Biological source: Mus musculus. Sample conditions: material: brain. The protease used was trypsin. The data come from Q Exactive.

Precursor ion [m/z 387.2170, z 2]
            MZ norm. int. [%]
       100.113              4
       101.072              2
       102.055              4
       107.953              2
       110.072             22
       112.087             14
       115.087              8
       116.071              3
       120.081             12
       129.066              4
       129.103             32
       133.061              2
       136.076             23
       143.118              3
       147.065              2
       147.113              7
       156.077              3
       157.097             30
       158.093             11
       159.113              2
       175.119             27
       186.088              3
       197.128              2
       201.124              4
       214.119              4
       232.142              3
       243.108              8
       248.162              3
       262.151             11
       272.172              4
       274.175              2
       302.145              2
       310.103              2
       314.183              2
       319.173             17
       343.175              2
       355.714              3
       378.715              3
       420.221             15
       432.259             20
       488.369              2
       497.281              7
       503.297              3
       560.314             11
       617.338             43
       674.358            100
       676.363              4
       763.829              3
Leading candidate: VGGGALSGR
Match confidence: 99%
Formula: C31H56N12O11; Monoisotopic mass: 772.4192 Da; Share of listed intensity explained: 68%; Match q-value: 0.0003; Source protein: Adenylate cyclase type 1 (Adcy1, O88444); Species: Mus musculus; Precursor neutral mass: 772.419 Da
Fragment annotation: internal GA-CO = 101.072, immonium R-NH3 = 112.087, internal GA = 129.066, a2 = 129.103, b2 = 157.097, y1-NH3 = 158.093, y1 = 175.119, internal GGA = 186.088, internal LS = 201.124, b3 = 214.119, y2 = 232.142, internal GGGA = 243.108, y3-NH3 = 302.145, y3 = 319.173, y4 = 432.259, y5 = 503.297, y6 = 560.314, y7 = 617.338, y8 = 674.358